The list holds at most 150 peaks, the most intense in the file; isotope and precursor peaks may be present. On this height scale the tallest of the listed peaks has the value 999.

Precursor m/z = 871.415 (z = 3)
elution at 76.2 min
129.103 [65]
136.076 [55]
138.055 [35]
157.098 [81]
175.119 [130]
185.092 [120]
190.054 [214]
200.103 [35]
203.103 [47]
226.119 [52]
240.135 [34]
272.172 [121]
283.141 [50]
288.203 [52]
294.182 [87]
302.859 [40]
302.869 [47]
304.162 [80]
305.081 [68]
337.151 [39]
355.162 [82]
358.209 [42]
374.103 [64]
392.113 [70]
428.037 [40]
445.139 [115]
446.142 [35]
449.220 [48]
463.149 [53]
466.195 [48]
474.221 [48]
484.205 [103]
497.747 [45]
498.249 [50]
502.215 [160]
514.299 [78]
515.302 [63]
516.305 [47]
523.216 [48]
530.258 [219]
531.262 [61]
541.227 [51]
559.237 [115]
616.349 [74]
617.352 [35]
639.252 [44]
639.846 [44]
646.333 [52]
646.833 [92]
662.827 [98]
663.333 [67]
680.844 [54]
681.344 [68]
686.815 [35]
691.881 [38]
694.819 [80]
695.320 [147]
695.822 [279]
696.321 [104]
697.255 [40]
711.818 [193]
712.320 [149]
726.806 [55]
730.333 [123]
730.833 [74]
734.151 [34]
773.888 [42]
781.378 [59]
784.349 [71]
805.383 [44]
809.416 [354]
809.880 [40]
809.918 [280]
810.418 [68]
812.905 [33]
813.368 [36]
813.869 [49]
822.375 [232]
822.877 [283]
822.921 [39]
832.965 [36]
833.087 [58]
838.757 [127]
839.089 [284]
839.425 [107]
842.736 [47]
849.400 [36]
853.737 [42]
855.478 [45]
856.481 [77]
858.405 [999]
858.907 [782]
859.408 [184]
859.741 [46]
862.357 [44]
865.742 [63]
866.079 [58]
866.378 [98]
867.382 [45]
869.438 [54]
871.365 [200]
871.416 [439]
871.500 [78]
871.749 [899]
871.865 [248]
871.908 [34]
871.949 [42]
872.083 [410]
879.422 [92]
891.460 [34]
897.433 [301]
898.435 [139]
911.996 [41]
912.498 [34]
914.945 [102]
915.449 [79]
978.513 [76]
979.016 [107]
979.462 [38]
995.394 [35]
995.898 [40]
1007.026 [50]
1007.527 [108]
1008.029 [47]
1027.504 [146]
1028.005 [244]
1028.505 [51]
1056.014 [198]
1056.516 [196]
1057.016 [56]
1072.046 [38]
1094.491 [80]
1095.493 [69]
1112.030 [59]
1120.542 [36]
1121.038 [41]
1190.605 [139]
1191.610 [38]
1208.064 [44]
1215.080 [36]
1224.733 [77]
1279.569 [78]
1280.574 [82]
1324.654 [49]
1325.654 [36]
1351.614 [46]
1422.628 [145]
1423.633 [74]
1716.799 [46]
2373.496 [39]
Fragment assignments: 175.119 is y1 +R; 304.162 is y2 +E; 530.258 is y4 +PE; 697.255 is y5 +S[+79.9663]; 1422.628 is y12; 711.818 is y12++; 809.880 is y14++ +PV; 858.405 is y15++ +P; 914.945 is y16++ +L; 1027.504 is y18++ +PQ; 1056.014 is y19++ +G; 1120.542 is y20++ +E; 185.092 is b2 +SP; 502.215 is b5 +STE; 559.237 is b6 +G; 784.349 is b8 +PQ; 897.433 is b9 +L; 1190.605 is b12 +PPV; 1324.654 is y12-H3PO4; 662.827 is y12-H3PO4++; 809.416 is y15-H3PO4++; 849.400 is y15-H2O++; 978.513 is y18-H3PO4++; 1007.026 is y19-H3PO4++; 1112.030 is y20-NH3++; 355.162 is b4-H2O; 484.205 is b5-H2O; 541.227 is b6-H2O; 879.422 is b9-H2O; 157.098 is a2; 474.221 is a5; 869.438 is a9; 838.757 is p-H3PO4+++; 865.742 is p-NH3+++; 871.416 is p+++; 226.119 is int PQ; 240.135 is int PAA; 283.141 is int GPQ; 294.182 is int PPV; 531.262 is y4 13C; 663.333 is y12-H3PO4++ 13C; 712.320 is y12++ 13C; 809.918 is y15-H3PO4++ 13C; 810.418 is y15-H3PO4++ 13C2; 839.089 is p-H3PO4+++ 13C; 839.425 is p-H3PO4+++ 13C2; 858.907 is y15++ 13C; 859.408 is y15++ 13C2; 866.079 is p-NH3+++ 13C; 871.749 is p+++ 13C; 898.435 is b9 13C; 915.449 is y16++ 13C; 979.016 is y18-H3PO4++ 13C; 1007.527 is y19-H3PO4++ 13C; 1008.029 is y19-H3PO4++ 13C2; 1028.005 is y18++ 13C; 1028.505 is y18++ 13C2; 1056.516 is y19++ 13C; 1057.016 is y19++ 13C2; 1121.038 is y20++ 13C; 1191.610 is b12 13C; 1325.654 is y12-H3PO4 13C; 1423.633 is y12 13C
Suggested sequence: SPSTEGPQLPPVPAATQEKS[+79.9663]PEER [98%]
Modifications: phosphorylation on S20; Formula: C108H175N30O43P; Theoretical neutral mass: 2611.2167 Da; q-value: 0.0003; Species: Homo sapiens; Neutral mass: 2611.223 Da; Specificity: one end was not made by the enzyme

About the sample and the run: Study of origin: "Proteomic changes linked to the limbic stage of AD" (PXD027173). In terms of species, the sample is from Homo sapiens. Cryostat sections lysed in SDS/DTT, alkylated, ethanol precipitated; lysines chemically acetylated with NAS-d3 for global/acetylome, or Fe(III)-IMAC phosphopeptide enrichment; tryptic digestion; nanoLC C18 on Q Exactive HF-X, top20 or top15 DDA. The peptides come from proteins digested with trypsin. Peptides were fragmented with HCD.